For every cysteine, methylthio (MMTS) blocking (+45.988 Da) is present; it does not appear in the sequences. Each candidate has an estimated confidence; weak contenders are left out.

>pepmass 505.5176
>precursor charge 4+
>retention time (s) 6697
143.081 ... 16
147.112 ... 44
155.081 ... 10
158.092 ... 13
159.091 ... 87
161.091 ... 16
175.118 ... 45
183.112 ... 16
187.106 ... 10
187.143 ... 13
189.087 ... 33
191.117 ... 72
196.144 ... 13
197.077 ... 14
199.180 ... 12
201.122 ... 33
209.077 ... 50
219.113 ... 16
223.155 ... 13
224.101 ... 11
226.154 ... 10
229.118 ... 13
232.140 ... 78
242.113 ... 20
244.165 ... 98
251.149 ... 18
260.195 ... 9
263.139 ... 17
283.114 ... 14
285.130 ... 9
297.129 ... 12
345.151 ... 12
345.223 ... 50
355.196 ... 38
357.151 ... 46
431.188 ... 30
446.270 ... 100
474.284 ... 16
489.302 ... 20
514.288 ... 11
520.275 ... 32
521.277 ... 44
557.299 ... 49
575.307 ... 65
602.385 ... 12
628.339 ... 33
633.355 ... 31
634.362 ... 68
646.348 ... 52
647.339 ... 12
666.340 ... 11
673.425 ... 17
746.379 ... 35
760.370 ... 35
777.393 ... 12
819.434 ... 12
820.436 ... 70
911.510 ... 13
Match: AFYQHLKPGSLMAETIGR 99%
Monoisotopic mass: 2018.0408 Da | Share of listed intensity explained: 40% | Cleavages seen: 10 of 17 | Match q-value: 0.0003 | From protein: Superkiller protein 3 (SKI3, P17883) | Order taken from the database: A1-F2, Q4-L6, K7-L11
Matched peaks: y1-NH3 (158.092) | y1 (175.118) | a2 (191.117) | b2 (219.113) | internal PGS-H2O (224.101) | y2 (232.140) | internal PGS (242.113) | y3 (345.223) | internal PGSL (355.196) | y4 (446.270) | y5-H2O (557.299) | y5 (575.307) | y6-H2O (628.339) | y6 (646.348) | b6 (760.370) | y7 (777.393) | y15²⁺ (819.434)

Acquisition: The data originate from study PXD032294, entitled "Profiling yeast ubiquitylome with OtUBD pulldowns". This sample is of Saccharomyces cerevisiae origin. Conditions of this sample: material: whole cell lysate, affinity pulldown eluate; medium: YPD; time: mid-exponential phase. Enzymatic digestion was performed using trypsin. MS/MS acquired on Q Exactive.